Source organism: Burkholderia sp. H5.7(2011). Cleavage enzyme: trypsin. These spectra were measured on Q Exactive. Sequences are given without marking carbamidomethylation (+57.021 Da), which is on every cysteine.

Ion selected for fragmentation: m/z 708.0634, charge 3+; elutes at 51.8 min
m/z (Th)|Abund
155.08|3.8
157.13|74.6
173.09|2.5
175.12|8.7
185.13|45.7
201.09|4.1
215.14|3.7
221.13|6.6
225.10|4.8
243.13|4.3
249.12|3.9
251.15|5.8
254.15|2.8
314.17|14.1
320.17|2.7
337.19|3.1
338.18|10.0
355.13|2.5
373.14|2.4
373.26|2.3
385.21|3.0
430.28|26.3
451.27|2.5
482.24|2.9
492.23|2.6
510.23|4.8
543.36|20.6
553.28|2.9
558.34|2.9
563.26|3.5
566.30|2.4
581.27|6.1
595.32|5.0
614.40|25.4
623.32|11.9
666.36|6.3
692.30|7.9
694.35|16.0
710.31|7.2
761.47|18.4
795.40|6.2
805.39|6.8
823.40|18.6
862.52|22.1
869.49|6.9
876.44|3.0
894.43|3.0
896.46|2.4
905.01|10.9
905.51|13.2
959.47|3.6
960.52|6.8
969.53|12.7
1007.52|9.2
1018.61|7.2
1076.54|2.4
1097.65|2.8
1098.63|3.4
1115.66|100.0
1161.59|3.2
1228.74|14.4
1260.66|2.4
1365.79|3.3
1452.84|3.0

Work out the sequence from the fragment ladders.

For the precursor at m/z 708.0634 in charge state 3+, the neutral mass is 2121.168 Da.

The y series goes from the C-terminus, and its starting value is water plus a proton (19.018):
y1 175.12: +156.10 = R
y3 373.26: +198.14 = possibly V + V
y4 430.28: +57.02 = G
y5 543.36: +113.08 = L/I
y6 614.40: +71.04 = A
y7 761.47: +147.07 = F
y8 862.52: +101.05 = T
y? 1018.61: +156.09 = possibly R, or G + V
y? 1115.66: +97.05 = P
y? 1228.74: +113.08 = L/I
y? 1365.79: +137.05 = H
y? 1452.84: +87.05 = S
Last y ion to MH+: 669.34 = a gap, left open

b ions read from the N-terminal end; the starting point is a proton (1.007):
b2 185.13: +184.12 = possibly A + L/I
b3 314.17: +129.04 = E
b4 385.21: +71.04 = A
b? 894.43: +509.22 = a gap, left open
b? 1007.52: +113.09 = L/I
b? 1161.59: +154.07 = possibly G + P
b? 1260.66: +99.07 = V

Between the cleavages of b 385.21 and y 1452.84, by the precursor mass: 285.13 = possibly E + R, or V + W
Between the cleavages of b 1161.59 and y 1018.61, by the precursor mass: 57.02 = G

Putting the steps together: [gap 184.12]EA[gap 285.13]SHLPGVTFALG[gap 198.14]R. This is not a full sequence. Leu and Ile weigh the same, so both are written L.

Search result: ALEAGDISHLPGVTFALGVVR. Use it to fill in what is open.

AL weighs 184.121, for the gap of 184.12.
GDI weighs 285.132, for the gap of 285.13.
VV weighs 198.137, for the gap of 198.14.
Calculated mass 2121.158 Da; observed 2121.168 Da.

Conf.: 99%
Interpreted peaks: 155.08 is internal PG, 157.13 is a2, 173.09 is internal EA-CO, 175.12 is y1, 185.13 is b2, 201.09 is internal EA, 215.14 is internal LE-CO, 221.13 is internal TF-CO, 225.10 is internal SH, 243.13 is internal LE, 249.12 is internal TF, 251.15 is internal HL, 254.15 is internal PGV, 314.17 is b3, 338.18 is internal ISH, 373.14 is internal EAGD, 373.26 is y3, 385.21 is b4, 430.28 is y4, 451.27 is internal ISHL, 543.36 is y5, 558.34 is y11²⁺, 614.40 is y6, 761.47 is y7, 862.52 is y8, 869.49 is y17²⁺, 894.43 is b9, 905.01 is y18²⁺, 905.51 is y18²⁺ 13C, 960.52 is y19-H2O²⁺, 969.53 is y19²⁺, 1007.52 is b10, 1018.61 is y10, 1097.65 is y11-H2O, 1098.63 is y11-NH3, 1115.66 is y11, 1161.59 is b12, 1228.74 is y12, 1260.66 is b13, 1365.79 is y13, 1452.84 is y14